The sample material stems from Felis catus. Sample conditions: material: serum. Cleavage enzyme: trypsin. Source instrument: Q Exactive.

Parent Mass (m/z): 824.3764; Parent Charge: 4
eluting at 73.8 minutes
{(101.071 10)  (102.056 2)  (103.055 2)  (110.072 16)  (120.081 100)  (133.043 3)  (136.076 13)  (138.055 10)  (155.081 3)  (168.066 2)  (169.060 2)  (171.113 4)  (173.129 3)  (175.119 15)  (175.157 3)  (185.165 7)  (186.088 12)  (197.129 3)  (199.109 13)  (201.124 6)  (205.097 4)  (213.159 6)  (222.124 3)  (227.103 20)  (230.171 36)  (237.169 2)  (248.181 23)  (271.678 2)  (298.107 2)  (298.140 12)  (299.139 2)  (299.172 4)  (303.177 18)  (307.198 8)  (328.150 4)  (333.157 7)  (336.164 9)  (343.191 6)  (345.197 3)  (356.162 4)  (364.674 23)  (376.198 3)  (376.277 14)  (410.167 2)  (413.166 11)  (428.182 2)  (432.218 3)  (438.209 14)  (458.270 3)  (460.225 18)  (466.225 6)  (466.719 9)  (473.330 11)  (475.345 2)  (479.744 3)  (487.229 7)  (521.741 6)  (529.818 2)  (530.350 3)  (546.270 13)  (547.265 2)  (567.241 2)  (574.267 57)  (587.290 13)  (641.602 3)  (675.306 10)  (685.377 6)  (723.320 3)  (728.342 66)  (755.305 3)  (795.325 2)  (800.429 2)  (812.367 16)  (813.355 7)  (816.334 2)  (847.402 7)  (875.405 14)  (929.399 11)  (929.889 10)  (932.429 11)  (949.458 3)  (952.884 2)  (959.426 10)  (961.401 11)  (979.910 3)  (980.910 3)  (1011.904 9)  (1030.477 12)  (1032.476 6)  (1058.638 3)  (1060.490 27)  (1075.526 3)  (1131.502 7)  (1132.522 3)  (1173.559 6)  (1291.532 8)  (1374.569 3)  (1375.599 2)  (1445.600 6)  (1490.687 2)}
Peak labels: 101.071 -> imm Q; 102.056 -> imm E; 110.072 -> imm H; 120.081 -> imm F; 133.043 -> imm C(cam); 155.081 -> internal PG; 171.113 -> internal TP-CO; 173.129 -> internal VT-CO; 175.119 -> y1; 185.165 -> internal LV-CO; 186.088 -> internal GQ; 199.109 -> internal TP; 201.124 -> internal VT; 205.097 -> internal GF; 213.159 -> internal LV; 227.103 -> internal PE; 230.171 -> tag ion; 298.140 -> internal PEA; 299.172 -> internal GQL; 303.177 -> y2; 328.150 -> internal TPE; 333.157 -> internal FGQ; 345.197 -> b1; 413.166 -> internal PEAD; 432.218 -> y3; 460.225 -> b2; 487.229 -> internal PGFGQ; 546.270 -> y4; 574.267 -> b3; 675.306 -> y5; 723.320 -> y12-CH4SO++; 728.342 -> b5; 755.305 -> y12++; 795.325 -> y6-NH3; 812.367 -> y6; 875.405 -> b6; 929.399 -> y16-CH4SO++; 932.429 -> b7; 952.884 -> y16-NH3++; 959.426 -> y7; 961.401 -> y16++; 1011.904 -> y17++; 1030.477 -> y8; 1060.490 -> b8; 1131.502 -> y9; 1173.559 -> b9; 1291.532 -> y10
ID: (tmt)-DDNPGFGQLVTPEADAM(ox)C(cam)TAFHENEQR [0.99]
Modified residues: a TMT 6/10/11-plex tag on the N-terminus, oxidation on M17 and carbamidomethylation on C18
Molecular formula: C135[13C]4H209N38[15N]O50S2
Precursor mass error: +6.3 ppm
Explained intensity: 68%
Bonds covered: 21 of 26
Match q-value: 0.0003
Precursor neutral mass: 3293.476 Da